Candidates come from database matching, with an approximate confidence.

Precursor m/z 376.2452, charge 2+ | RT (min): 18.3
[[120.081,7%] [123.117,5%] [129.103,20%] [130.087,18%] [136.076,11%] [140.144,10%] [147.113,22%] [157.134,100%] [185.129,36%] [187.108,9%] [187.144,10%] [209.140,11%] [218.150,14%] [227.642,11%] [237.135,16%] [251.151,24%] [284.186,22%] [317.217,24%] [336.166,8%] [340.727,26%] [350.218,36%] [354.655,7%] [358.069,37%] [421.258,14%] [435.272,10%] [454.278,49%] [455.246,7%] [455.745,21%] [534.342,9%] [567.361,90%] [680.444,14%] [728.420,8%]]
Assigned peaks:
y1	147.113
y2	218.150
y3	317.217
y4	454.278
y4 2+	227.642
y5	567.361
y5 2+	284.186
y6	680.444
y6 2+	340.727
b2	185.129
b4	435.272
b5	534.342
y1-H2O	129.103
y1-NH3	130.087
a2	157.134
HV-CO internal	209.140
HV internal	237.135
LH internal	251.151
LHV internal	350.218
LHVA internal	421.258
Peptide call: ALLHVAK
How sure: secure, 99%
Intensity explained: 80%; Cleavages seen: 6 of 6; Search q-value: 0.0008; Order not shown by the fragments: none

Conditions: The protein sample was treated with trypsin for digestion. Instrument: LTQ Orbitrap Elite; fragmentation: HCD.